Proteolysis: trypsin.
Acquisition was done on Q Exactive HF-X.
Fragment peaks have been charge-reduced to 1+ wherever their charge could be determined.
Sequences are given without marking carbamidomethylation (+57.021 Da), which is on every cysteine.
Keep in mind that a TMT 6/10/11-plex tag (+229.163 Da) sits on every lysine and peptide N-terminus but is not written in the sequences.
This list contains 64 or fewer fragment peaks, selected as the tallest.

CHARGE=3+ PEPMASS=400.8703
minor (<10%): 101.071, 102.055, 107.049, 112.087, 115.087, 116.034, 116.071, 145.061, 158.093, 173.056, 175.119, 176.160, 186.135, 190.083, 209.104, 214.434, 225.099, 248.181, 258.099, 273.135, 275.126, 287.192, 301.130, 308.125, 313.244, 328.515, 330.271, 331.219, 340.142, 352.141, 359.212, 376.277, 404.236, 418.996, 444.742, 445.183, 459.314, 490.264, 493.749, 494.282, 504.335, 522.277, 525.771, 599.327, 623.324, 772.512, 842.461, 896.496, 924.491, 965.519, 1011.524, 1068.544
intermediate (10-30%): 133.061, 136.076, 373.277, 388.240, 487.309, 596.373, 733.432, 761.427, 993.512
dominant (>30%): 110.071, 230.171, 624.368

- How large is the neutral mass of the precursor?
  Multiplying (m/z − 1.00728) by 3 gives a neutral mass of 1199.589 Da.

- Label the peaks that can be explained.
  y1	133.061
y2	190.083
b1	331.219
b2	388.240
b3	487.309
b4	624.368
b5	761.427
b6	924.491
b7	1011.524
b8	1068.544
y1-NH3	116.034
y2-NH3	173.056
b7-H2O	993.512
b8-H2O^2	525.771
a3	459.314
a4	596.373
a5	733.432
a6	896.496
int. SG	145.061
int. HY-CO	273.135
int. HH	275.126
int. HY	301.130
int. YSG	308.125
int. HYSG	445.183
immonium H	110.071
immonium Y	136.076
whole tag	230.171

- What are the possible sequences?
  TGVHHYSGN, probability 99%

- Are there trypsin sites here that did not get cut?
  None were missed.